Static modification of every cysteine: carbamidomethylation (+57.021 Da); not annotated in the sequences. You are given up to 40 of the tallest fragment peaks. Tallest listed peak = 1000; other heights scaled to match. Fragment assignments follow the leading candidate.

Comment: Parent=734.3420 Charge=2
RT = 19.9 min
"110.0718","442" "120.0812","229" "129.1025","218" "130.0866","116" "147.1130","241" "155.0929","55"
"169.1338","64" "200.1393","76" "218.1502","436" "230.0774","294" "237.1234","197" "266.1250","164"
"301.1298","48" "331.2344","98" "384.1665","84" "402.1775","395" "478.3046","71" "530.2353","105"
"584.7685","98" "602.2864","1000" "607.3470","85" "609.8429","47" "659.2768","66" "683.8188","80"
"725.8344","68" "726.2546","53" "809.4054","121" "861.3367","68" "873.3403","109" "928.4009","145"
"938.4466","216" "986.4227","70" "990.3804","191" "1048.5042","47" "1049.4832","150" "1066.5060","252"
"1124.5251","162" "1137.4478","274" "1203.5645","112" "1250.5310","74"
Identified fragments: [(110.0718, "H immonium"), (120.0812, "F immonium"), (129.1025, "y1-H2O"), (130.0866, "y1-NH3"), (147.1130, "y1"), (200.1393, "y2-H2O"), (218.1502, "y2"), (237.1234, "a2"), (266.1250, "int. HQ"), (301.1298, "int. YH"), (331.2344, "y3"), (384.1665, "b3-H2O"), (402.1775, "b3"), (478.3046, "y4"), (530.2353, "b4"), (602.2864, "y10++"), (607.3470, "y5"), (659.2768, "b5"), (683.8188, "y11++"), (725.8344, "precursor-NH3++"), (809.4054, "y7"), (861.3367, "b7"), (938.4466, "y8"), (990.3804, "b8"), (1048.5042, "y9-H2O"), (1049.4832, "y9-NH3"), (1066.5060, "y9"), (1137.4478, "b9"), (1203.5645, "y10"), (1250.5310, "b10")]
Leading candidate: TYHQESDEFIAK, 0.99
PTMs: none | Monoisotopic mass: 1466.6678 Da | Backbone bonds with an ion: 10 of 11 | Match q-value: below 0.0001 | Precursor neutral mass: 1466.669 Da

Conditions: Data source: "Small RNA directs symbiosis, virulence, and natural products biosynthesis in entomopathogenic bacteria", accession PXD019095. Derived from Photorhabdus laumondii. Digestion enzyme: trypsin. For these measurements the instrument was Q Exactive.